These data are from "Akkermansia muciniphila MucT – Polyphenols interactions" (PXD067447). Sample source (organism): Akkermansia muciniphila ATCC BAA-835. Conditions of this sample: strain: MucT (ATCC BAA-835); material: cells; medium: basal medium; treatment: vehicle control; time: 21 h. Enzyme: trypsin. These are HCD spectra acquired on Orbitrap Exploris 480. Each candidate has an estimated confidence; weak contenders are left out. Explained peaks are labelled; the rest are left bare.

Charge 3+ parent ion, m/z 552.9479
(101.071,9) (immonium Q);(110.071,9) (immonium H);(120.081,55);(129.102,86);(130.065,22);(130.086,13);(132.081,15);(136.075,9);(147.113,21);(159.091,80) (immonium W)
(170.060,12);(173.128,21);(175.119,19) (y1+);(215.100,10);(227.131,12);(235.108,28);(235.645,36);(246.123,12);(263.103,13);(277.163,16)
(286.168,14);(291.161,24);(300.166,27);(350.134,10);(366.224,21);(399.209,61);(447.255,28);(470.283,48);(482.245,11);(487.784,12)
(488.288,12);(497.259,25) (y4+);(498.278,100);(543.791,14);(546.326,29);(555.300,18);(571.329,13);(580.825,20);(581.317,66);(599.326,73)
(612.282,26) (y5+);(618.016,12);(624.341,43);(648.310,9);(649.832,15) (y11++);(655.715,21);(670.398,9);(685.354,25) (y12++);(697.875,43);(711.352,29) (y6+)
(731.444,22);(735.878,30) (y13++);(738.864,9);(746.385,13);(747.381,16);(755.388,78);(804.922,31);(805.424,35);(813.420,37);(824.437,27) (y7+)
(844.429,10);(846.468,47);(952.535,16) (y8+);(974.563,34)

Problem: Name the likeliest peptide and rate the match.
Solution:
- WTASMQKLVDQGHR	99%

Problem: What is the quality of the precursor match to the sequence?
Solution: The computed m/z is 552.9473; the error is therefore +1.0 ppm.

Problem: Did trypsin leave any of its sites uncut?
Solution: No cut occurred after K7, so the count is 1.

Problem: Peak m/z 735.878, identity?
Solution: The peak at m/z 735.878 comes from y13++, that is, the last 13 residues (TASMQKLVDQGHR), charge 2+.

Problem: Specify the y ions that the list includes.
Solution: y1, y4, y5, y6, y7, y8, y11, y12 and y13.